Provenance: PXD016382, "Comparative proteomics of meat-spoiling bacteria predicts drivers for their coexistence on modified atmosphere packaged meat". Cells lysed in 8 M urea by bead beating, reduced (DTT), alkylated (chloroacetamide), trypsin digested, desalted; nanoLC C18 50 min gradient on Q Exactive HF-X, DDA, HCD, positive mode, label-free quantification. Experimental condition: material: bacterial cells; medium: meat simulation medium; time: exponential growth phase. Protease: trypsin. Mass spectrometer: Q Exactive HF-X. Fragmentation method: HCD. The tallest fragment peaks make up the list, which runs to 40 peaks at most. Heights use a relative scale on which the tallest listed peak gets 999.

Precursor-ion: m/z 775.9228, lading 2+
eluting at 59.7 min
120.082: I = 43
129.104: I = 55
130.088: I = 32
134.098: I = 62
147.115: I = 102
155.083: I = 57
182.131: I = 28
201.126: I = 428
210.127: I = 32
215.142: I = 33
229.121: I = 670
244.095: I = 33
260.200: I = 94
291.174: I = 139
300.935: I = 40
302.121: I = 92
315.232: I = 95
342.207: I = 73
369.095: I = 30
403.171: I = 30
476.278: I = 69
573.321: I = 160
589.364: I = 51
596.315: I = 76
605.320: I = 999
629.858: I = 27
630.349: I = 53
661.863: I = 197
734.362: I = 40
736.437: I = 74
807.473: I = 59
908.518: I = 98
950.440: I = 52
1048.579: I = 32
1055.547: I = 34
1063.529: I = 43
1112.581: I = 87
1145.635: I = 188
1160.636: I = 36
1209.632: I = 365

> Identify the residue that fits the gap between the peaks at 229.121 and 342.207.
The gap amounts to 113.086; the matching residue is leucine or isoleucine (L/I) at residue mass 113.084.

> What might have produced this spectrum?
DILPGM[Oxidation]TAFLSEIK - 0.99

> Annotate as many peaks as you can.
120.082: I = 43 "F immonium"
129.104: I = 55 "y1-H2O"
130.088: I = 32 "y1-NH3"
134.098: I = 62 "?"
147.115: I = 102 "y1"
155.083: I = 57 "PG internal"
182.131: I = 28 "?"
201.126: I = 428 "a2"
210.127: I = 32 "?"
215.142: I = 33 "?"
229.121: I = 670 "b2"
244.095: I = 33 "?"
260.200: I = 94 "y2"
291.174: I = 139 "?"
300.935: I = 40 "?"
302.121: I = 92 "PGM[Oxidation] internal"
315.232: I = 95 "?"
342.207: I = 73 "b3"
369.095: I = 30 "?"
403.171: I = 30 "PGM[Oxidation]T internal"
476.278: I = 69 "y4"
573.321: I = 160 "y11-CH4SO^2"
589.364: I = 51 "y5"
596.315: I = 76 "y11-H2O^2"
605.320: I = 999 "y11^2"
629.858: I = 27 "?"
630.349: I = 53 "?"
661.863: I = 197 "y12^2"
734.362: I = 40 "?"
736.437: I = 74 "y6"
807.473: I = 59 "y7"
908.518: I = 98 "y8"
950.440: I = 52 "?"
1048.579: I = 32 "y10-CH4SO"
1055.547: I = 34 "y9"
1063.529: I = 43 "?"
1112.581: I = 87 "y10"
1145.635: I = 188 "y11-CH4SO"
1160.636: I = 36 "?"
1209.632: I = 365 "y11"